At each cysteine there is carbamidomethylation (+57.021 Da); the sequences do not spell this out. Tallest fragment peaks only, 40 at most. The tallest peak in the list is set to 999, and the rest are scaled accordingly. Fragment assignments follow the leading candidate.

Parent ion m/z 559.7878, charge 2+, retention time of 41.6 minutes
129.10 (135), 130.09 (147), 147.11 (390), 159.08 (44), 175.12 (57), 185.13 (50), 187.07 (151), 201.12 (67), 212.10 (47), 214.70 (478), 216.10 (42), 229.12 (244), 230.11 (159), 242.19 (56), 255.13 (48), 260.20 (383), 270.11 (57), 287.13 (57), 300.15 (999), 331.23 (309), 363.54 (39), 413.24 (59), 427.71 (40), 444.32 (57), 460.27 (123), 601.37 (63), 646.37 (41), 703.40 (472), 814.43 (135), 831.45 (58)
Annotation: 147.11 y1 | 260.20 y2 | 331.23 y3 | 460.27 y4 | 646.37 y6 | 703.40 y7 | 831.45 y8 | 187.07 b2 | 129.10 y1-H2O | 130.09 y1-NH3 | 242.19 y2-H2O | 814.43 y8-NH3 | 270.11 b3-H2O | 159.08 a2 | 185.13 internal AI | 201.12 internal VE-CO | 212.10 internal TQ-H2O | 229.12 internal VE | 230.11 internal TQ | 287.13 internal TQG | 300.15 internal VEA | 413.24 internal VEAI
ID: ADTQGSVEAIK
Estimated probability: 99%
Intensity explained: 84%
Cleavages seen: 8 of 10
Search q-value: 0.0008
Precursor neutral mass: 1117.561 Da

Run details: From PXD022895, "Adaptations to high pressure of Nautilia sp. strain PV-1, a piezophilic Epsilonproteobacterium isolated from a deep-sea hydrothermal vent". Taxon: Nautilia sp. PV-1. Experimental condition: strain: PV-1; material: cells; genome: NZ_CP026530. Digestion: trypsin. Mass spectrometer used: Q Exactive HF.